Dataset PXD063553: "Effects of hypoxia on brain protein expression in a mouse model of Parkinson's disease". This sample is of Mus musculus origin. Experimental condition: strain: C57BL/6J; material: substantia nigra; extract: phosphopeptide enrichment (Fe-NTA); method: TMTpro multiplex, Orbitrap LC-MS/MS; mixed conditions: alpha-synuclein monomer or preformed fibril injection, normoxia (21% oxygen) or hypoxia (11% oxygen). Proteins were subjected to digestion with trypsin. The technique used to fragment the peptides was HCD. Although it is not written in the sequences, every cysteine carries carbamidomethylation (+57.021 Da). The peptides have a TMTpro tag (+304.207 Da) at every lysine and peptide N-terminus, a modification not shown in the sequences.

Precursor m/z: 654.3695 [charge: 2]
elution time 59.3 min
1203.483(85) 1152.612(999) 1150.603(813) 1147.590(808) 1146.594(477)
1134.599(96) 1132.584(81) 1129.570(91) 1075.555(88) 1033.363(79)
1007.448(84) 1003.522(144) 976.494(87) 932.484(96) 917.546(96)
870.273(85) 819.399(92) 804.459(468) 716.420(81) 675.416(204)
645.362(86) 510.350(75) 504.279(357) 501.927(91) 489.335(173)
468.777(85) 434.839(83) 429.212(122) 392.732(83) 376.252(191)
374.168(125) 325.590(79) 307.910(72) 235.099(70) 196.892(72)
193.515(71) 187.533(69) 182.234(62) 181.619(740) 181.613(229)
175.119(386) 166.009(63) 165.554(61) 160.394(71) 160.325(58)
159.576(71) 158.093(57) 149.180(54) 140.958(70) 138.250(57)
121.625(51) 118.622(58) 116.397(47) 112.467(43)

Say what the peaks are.
y1-NH3 (158.093); y1 (175.119); y3-NH3 (374.168); b1 (376.252); internal LWE (429.212); b2 (489.335); y4 (504.279); parent-H2O++ (645.362); b3 (675.416); b4 (804.459); y6 (819.399); b5 (917.546); y7 (932.484)

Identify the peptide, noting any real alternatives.
ALWELSER
Confidence: secure, 99%
Could also be: none found

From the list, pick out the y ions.
y1, y4, y6 and y7.